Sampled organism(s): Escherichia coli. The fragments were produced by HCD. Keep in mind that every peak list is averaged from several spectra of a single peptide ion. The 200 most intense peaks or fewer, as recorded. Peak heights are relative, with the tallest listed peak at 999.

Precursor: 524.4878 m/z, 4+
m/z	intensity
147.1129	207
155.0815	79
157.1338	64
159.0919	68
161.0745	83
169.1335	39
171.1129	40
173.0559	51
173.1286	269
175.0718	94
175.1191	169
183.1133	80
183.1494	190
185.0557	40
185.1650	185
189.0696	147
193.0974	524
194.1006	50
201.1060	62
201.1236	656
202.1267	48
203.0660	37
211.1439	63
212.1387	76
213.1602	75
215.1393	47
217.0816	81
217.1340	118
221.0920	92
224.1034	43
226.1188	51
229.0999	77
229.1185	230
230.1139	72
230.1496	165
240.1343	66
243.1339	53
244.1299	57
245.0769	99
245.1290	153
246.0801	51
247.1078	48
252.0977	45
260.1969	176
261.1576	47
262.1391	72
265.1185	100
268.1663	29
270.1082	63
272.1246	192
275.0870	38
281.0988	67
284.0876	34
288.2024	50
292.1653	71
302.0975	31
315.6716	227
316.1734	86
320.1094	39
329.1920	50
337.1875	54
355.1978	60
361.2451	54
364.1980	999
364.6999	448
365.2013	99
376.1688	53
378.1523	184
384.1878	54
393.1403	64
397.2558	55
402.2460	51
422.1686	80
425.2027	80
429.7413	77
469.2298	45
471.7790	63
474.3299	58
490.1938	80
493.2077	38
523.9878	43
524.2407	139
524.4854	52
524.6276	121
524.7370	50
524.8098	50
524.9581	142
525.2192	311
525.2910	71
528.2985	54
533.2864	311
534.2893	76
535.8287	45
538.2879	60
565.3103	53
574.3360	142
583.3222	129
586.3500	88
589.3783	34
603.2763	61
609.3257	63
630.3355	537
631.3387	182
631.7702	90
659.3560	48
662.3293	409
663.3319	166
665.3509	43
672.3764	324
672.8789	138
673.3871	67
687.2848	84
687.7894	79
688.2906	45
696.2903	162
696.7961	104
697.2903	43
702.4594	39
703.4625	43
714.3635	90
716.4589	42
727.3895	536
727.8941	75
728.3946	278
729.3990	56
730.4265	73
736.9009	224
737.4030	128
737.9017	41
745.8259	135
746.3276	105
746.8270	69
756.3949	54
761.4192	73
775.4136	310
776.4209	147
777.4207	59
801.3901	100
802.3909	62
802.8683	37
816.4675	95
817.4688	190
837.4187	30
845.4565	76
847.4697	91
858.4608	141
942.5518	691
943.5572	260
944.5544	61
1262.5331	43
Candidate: GYDGPIVECEKCGSEMHLK (confidence 90%)
PTMs: none; Chemical formula: C88H139N23O30S3; Calculated monoisotopic mass: 2093.9220 Da; Bond coverage: 9 of 18; From protein: DNA topoisomerase 1 (topA, P06612); Protein's organism: Escherichia coli; Stretches of unproven order: G1-Y2, D3-G4, V7-C12, G13-E15
Identified fragments: 147.11 y1, 193.10 a2, 194.10 a2 isotope, 221.09 b2, 260.20 y2, 393.14 b4, 397.26 y3, 490.19 b5, 524.49 precursor^4+, 524.74 precursor^4+ isotope, 528.30 y4, 603.28 b6, 801.39 y7, 802.39 y7 isotope